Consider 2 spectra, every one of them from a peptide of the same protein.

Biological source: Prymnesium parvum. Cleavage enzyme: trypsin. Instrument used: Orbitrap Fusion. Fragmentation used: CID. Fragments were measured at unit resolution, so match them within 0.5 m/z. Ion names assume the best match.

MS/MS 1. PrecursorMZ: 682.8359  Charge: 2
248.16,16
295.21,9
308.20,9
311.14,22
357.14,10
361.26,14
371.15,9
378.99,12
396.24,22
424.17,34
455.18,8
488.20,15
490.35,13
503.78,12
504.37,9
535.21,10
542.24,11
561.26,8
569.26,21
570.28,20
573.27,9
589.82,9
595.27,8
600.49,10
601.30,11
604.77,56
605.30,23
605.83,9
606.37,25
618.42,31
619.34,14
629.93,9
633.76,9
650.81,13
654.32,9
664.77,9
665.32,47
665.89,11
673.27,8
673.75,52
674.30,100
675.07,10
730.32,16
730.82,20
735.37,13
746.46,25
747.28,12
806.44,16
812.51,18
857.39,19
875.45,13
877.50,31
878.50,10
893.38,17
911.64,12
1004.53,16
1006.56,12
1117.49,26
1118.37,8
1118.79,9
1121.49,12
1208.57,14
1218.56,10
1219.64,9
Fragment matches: 248.16 = y2, 361.26 = y3, 490.35 = y4, 618.42 = y5, 746.46 = y6, 877.50 = y7, 1006.56 = y8, 503.78 = y8(2+), 1121.49 = y9, 561.26 = y9(2+), 1208.57 = y10, 604.77 = y10(2+), 654.32 = y11(2+), 488.20 = b5, 875.45 = b8, 1004.53 = b9, 1117.49 = b10, 1218.56 = b11, 730.32 = b7-17, 857.39 = b8-18, 601.30 = y5-17 or b6-18, 674.30 = parent-18(2+), 878.50 = y7 iso1, 1118.37 = b10 iso1, 1219.64 = b11 iso1
Candidates, best first:
1. GVSDEMKQELTK | 99%

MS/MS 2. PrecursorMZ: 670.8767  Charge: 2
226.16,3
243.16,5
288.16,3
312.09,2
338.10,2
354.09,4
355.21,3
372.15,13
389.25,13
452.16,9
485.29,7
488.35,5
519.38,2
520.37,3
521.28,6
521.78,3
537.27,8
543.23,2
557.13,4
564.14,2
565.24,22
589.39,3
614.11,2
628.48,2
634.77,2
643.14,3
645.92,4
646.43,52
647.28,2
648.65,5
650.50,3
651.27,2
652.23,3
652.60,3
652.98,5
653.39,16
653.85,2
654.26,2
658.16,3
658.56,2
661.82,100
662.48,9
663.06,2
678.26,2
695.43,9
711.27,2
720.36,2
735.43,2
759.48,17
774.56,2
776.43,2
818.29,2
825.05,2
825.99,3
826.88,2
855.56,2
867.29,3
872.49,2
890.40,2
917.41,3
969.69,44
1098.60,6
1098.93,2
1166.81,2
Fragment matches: 288.16 = y2, 389.25 = y3, 488.35 = y4, 589.39 = y5, 646.43 = y6, 759.48 = y7, 872.49 = y8, 969.69 = y9, 485.29 = y9(2+), 1098.60 = y10, 243.16 = b2, 372.15 = b3, 695.43 = b6, 855.56 = y8-17, 226.16 = b2-17, 354.09 = b3-18, 452.16 = b4-17, 565.24 = b5-17, 678.26 = b6-17, 735.43 = b7-17, 661.82 = parent-18(2+), 647.28 = y6 iso1
Candidates, best first:
1. QNEPLLGTVTLR | 99%

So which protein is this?
glycine--tRNA ligase (AB1Y20_018884, A0AB34JPR1).

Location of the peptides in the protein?
GVSDEMKQELTK (126-137), QNEPLLGTVTLR (601-612).

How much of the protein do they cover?
Out of 704 residues, 24; that is 3%.